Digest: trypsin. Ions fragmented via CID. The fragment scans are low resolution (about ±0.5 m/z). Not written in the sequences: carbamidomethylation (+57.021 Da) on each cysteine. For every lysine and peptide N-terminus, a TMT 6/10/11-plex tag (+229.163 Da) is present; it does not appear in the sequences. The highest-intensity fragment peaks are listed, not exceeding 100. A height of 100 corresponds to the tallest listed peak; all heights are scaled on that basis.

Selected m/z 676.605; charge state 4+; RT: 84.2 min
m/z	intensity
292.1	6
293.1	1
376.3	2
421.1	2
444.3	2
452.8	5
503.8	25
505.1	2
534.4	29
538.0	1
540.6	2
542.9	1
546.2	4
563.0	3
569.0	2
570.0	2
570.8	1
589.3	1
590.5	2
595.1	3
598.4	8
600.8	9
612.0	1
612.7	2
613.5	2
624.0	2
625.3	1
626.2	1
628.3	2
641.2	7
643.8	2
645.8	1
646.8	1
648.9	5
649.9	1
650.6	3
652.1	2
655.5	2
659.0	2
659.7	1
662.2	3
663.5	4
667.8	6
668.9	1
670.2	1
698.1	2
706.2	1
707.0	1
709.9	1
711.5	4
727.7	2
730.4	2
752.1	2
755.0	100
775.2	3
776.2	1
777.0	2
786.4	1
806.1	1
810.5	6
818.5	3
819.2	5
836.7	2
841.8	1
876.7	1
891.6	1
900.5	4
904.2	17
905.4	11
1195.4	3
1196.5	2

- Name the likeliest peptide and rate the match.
  1. LTPSFEYQPDPWNTHVWK 0.99

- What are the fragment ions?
  y(10)²⁺ (755.0) | b(7)²⁺ (534.4) | y(10)³⁺ (503.8) | b(6) (904.2) | y(12)³⁺ (600.8) | y(8)²⁺ (648.9) | y(11)³⁺ (546.2) | y(12)²⁺ (900.5) | b(5) (775.2) | b(8) (1195.4) | b(8) isotope (1196.5) | b(2) (444.3) | b(5) isotope (776.2)

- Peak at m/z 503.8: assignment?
  The ion at m/z 503.8 is y(10)³⁺, corresponding to the last 10 residues (PDPWNTHVWK), charge 3+.